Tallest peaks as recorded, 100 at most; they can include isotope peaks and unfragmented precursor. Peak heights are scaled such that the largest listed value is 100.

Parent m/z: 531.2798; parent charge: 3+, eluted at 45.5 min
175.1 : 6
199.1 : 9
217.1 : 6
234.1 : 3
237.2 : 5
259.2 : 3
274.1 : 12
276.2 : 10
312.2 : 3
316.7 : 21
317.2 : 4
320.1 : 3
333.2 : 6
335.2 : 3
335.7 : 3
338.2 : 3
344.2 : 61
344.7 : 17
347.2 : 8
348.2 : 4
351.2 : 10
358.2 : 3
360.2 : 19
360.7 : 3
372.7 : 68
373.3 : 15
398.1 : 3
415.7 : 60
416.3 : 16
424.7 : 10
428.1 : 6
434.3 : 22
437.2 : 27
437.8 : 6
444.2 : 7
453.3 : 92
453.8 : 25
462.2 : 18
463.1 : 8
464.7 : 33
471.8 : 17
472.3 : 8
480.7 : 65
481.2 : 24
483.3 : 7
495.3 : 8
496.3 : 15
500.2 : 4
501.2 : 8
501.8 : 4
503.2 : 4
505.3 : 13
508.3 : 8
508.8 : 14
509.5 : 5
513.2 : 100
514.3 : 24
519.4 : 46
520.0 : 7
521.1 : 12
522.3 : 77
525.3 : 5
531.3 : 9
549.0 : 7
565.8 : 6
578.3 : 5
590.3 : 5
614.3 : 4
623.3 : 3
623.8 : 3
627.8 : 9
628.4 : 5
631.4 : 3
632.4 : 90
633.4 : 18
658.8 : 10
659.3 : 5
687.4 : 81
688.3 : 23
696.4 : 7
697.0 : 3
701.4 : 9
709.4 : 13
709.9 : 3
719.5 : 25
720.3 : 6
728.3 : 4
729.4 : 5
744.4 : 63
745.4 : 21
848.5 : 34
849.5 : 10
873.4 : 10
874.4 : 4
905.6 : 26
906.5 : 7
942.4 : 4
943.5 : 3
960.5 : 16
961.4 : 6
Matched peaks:
mz,ion
175.1,y1
276.2,y2
347.2,y3
462.2,y4
590.3,y5
687.4,y6
344.2,y6^2
744.4,y7
372.7,y7^2
873.4,y8
437.2,y8^2
960.5,y9
480.7,y9^2
434.3,b1
632.4,b3
719.5,b4
848.5,b5
905.6,b6
453.3,b6^2
501.8,b7^2
565.8,b8^2
623.3,b9^2
658.8,b10^2
709.4,b11^2
259.2,y2-17
471.8,y9-18^2
701.4,b4-18
505.3,a2
463.1,y4 13C
633.4,b3 13C
688.3,y6 13C
720.3,b4 13C
745.4,y7 13C
849.5,b5 13C
874.4,y8 13C
906.5,b6 13C
961.4,y9 13C
Call: [TMTpro]-EVVSEGPQDATR (high, 99%)
Calculated monoisotopic mass: 1590.8174 Da; Precursor mass error: +0.1 ppm; Explained intensity: 54%; From protein: Protein TolB (KY5_5698, A0A291QGS9); Residues: 199-210; Precursor neutral mass: 1590.818 Da; Order not shown by the fragments: none

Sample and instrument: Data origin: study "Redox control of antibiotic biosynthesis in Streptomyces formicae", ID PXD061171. Taxonomy: Streptomyces formicae. Conditions of this sample: material: whole-cell biomass; medium: SFM agar; time: 5 days growth. Proteins were subjected to digestion with trypsin. Recorded with CID fragmentation (instrument: Orbitrap Eclipse). Fragment m/z values are accurate only to about 0.5.